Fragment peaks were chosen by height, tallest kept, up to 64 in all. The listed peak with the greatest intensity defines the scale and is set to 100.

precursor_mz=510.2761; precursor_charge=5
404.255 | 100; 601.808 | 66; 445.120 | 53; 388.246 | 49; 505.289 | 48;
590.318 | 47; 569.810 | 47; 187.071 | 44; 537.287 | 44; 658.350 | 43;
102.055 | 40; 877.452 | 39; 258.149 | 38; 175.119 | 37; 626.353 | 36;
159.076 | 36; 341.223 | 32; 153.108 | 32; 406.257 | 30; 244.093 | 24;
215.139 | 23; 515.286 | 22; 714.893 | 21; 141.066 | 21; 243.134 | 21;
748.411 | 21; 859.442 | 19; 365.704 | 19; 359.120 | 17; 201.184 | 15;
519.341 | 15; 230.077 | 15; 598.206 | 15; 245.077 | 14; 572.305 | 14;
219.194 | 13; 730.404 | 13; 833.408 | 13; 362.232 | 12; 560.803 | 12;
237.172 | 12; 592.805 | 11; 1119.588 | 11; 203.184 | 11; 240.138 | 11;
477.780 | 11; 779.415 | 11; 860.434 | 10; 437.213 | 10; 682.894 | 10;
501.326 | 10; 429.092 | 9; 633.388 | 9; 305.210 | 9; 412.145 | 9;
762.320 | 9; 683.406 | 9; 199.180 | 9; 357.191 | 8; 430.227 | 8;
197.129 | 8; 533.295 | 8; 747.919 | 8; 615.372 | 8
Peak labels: 175.119: y1+; 437.213: y3+; 537.287: y6++; 601.808: y7++; 658.350: y8++; 714.893: y9++; 779.415: y10++; 406.257: b1+; 519.341: b2+; 633.388: b3+; 748.411: b4+; 877.452: b5+; 1119.588: b7+; 505.289: y6-CH4SO++; 569.810: y7-CH4SO++; 592.805: y7-H2O++; 626.353: y8-CH4SO++; 682.894: y9-CH4SO++; 501.326: b2-H2O+; 615.372: b3-H2O+; 730.404: b4-H2O+; 859.442: b5-H2O+; 860.434: b5-NH3+; 359.120: internal-NDE; 102.055: immonium E; 305.210: whole tag; 683.406: y9-CH4SO++ M+1
Leading candidate: (itraq8)-TLNDELEIIEGM(ox)K(itraq8)FDR, 0.99
Molecular formula: C97[13C]14H183N27[15N]2O36S; Bonds covered: 12 of 15; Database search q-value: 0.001; Neutral mass: 2546.344 Da; Stretches of unproven order: G11-K13, F14-D15

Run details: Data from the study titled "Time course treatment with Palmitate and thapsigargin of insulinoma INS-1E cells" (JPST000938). Sampled organism(s): Rattus rattus. Experimental condition: material: INS-1E insulinoma cells; strain: INS-1E. Cleaved with trypsin. The spectra come from LTQ Orbitrap Velos, and fragmentation was by HCD.